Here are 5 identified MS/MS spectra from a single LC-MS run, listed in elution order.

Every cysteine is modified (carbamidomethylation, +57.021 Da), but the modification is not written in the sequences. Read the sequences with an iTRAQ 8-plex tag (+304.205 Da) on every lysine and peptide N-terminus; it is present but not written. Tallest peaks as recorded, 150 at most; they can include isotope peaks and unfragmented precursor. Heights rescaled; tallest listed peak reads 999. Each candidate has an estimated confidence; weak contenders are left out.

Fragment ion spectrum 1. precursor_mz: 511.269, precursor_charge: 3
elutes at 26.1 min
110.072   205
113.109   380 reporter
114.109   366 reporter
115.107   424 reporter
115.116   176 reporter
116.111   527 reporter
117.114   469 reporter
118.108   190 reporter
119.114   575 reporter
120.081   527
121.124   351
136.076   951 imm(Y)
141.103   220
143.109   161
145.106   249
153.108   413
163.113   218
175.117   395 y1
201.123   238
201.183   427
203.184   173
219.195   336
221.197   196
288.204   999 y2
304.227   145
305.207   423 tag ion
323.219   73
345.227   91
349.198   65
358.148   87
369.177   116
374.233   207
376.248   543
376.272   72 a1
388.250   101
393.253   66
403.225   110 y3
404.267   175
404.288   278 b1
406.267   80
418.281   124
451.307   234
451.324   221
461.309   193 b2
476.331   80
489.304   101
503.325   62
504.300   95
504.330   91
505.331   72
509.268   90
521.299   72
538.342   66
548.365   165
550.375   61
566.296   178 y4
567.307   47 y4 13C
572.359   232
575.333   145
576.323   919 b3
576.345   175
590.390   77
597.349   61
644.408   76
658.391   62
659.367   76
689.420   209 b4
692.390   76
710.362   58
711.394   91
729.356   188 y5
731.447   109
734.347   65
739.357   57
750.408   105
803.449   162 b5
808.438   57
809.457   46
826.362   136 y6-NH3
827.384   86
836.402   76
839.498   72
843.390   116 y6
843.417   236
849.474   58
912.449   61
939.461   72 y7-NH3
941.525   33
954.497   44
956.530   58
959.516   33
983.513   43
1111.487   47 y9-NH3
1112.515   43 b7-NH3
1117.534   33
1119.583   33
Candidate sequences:
- VGDINYYDIR: firm
Modified residues: only the fixed ones
Theoretical neutral mass: 1530.7985 Da
Bonds covered: 9 of 9

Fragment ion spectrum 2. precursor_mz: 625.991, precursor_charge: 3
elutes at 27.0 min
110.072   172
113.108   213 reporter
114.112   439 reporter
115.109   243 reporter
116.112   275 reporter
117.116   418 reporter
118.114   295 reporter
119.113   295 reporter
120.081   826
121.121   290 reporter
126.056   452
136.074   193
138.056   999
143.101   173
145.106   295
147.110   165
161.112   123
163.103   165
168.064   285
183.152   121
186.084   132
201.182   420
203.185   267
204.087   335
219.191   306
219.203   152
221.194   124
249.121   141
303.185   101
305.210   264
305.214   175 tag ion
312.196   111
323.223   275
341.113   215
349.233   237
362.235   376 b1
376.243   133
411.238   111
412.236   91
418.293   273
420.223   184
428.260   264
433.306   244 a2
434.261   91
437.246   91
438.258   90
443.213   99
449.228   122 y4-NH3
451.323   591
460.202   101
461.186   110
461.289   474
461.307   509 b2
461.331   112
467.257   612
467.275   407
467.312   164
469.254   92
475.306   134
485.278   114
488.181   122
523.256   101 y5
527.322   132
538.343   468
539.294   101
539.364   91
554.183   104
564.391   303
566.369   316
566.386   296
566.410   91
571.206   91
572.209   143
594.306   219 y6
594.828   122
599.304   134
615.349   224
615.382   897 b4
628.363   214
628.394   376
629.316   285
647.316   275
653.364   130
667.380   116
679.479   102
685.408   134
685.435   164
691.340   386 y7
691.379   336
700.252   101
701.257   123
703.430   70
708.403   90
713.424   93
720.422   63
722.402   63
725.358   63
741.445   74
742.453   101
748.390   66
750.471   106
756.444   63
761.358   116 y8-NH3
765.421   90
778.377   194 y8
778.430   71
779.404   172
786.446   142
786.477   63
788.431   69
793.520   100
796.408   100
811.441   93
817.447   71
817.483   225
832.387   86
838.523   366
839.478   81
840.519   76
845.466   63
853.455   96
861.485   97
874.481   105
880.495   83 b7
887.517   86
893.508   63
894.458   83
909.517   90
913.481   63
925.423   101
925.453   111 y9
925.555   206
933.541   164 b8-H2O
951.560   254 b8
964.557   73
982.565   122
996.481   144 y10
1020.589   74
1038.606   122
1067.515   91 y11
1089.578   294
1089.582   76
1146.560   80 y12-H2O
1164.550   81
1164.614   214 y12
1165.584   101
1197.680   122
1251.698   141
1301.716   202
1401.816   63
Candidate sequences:
- GVPGPPAAFSPAGSFGR: firm
Modified residues: only the fixed ones
Theoretical neutral mass: 1874.9946 Da
Bonds covered: 11 of 16

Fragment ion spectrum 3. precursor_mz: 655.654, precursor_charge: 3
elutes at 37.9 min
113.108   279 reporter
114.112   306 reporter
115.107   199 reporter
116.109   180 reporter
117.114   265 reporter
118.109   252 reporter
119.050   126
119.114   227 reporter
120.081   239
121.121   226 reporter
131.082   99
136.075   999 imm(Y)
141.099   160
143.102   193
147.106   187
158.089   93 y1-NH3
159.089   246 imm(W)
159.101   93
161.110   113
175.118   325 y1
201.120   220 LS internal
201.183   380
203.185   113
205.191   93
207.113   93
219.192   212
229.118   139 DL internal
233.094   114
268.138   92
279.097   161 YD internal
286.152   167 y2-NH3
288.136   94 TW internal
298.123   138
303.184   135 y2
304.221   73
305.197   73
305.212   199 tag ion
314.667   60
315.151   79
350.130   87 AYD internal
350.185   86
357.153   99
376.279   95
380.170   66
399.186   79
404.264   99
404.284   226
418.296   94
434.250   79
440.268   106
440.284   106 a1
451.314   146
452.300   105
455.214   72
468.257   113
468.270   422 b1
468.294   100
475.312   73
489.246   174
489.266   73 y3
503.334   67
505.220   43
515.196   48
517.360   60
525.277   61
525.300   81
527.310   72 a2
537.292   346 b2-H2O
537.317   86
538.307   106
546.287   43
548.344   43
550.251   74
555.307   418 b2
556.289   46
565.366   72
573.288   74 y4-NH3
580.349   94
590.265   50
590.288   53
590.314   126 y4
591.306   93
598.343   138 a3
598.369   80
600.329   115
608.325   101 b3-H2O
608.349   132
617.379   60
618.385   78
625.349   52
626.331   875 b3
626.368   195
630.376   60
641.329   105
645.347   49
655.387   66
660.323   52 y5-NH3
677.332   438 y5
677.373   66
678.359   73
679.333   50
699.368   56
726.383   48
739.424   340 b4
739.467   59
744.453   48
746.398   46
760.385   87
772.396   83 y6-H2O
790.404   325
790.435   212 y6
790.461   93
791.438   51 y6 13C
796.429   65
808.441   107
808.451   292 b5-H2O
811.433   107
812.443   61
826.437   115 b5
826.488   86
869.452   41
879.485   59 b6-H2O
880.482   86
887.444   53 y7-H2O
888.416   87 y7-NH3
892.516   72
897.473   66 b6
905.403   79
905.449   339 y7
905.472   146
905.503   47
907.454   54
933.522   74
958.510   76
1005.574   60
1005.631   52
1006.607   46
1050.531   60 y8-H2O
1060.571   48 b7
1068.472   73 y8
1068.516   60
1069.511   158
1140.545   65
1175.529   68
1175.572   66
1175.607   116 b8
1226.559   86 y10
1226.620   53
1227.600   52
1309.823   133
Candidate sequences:
- YSALSAYDLSTWQR: firm
Modified residues: only the fixed ones
Theoretical neutral mass: 1963.9946 Da
Bonds covered: 13 of 13

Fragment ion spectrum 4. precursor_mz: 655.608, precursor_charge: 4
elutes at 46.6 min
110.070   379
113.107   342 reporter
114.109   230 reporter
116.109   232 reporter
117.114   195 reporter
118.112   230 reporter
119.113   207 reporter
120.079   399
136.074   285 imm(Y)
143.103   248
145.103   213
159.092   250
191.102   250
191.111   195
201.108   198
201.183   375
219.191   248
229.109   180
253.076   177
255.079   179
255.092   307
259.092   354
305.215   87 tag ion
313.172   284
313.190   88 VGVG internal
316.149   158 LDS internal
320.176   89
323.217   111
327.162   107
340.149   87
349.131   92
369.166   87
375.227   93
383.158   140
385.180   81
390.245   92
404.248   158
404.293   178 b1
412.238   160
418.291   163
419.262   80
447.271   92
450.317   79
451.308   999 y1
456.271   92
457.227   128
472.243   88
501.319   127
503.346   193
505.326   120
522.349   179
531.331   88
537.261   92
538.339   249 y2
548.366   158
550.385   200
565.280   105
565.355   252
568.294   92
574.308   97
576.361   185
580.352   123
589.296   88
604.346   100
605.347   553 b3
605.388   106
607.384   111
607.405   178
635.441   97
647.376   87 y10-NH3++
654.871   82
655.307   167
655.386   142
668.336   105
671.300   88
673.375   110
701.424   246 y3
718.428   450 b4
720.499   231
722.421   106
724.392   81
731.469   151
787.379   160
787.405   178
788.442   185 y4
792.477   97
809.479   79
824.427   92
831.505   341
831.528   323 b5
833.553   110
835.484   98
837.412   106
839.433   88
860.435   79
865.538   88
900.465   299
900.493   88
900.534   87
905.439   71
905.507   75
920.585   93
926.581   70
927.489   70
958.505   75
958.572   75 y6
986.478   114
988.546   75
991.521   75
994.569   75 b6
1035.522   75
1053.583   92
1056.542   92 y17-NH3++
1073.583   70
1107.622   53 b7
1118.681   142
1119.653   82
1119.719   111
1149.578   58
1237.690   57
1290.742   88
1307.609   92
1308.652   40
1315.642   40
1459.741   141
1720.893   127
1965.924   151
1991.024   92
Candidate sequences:
- VSNIIYLDSPVGVGLSYSK: good
Modified residues: only the fixed ones
Theoretical neutral mass: 2618.4781 Da
Bonds covered: 11 of 18

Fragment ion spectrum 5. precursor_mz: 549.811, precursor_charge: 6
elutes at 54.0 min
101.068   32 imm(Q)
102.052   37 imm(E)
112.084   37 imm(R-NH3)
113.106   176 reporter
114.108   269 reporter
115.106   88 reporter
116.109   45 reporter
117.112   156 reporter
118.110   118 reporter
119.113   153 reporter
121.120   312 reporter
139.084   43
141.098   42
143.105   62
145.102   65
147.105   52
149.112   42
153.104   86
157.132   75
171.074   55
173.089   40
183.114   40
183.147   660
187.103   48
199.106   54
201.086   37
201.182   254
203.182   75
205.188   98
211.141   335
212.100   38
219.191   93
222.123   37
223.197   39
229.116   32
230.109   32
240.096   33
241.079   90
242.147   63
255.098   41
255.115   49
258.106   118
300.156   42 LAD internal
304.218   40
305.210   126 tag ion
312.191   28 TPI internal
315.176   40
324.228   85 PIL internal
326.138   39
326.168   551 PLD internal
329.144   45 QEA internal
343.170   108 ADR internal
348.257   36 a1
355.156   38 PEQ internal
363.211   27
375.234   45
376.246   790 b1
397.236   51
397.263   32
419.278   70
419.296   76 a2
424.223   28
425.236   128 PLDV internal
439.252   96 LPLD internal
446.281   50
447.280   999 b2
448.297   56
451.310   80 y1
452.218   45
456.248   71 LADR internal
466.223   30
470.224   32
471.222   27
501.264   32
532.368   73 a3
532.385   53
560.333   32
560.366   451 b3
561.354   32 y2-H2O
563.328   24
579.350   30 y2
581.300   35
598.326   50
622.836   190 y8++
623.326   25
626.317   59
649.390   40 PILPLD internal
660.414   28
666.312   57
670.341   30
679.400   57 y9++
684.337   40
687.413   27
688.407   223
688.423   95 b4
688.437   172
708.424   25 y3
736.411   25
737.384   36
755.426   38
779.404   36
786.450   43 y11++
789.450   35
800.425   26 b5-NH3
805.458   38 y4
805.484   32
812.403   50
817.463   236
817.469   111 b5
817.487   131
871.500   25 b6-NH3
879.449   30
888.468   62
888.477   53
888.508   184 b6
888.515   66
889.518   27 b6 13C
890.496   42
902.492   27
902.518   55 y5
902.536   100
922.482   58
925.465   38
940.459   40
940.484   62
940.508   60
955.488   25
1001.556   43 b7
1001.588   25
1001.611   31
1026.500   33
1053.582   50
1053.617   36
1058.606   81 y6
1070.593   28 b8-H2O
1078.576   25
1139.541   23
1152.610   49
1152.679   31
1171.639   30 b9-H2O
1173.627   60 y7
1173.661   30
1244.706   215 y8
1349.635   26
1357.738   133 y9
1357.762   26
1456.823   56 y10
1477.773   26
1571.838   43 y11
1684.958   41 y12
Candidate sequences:
- AALQEALSTPILPLDVLADRPPEQK: firm
Modified residues: only the fixed ones
Theoretical neutral mass: 3292.8856 Da
Bonds covered: 19 of 24

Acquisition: This one is from Arachis hypogaea. The digesting enzyme was trypsin. Acquisition instrument: TripleTOF 5600.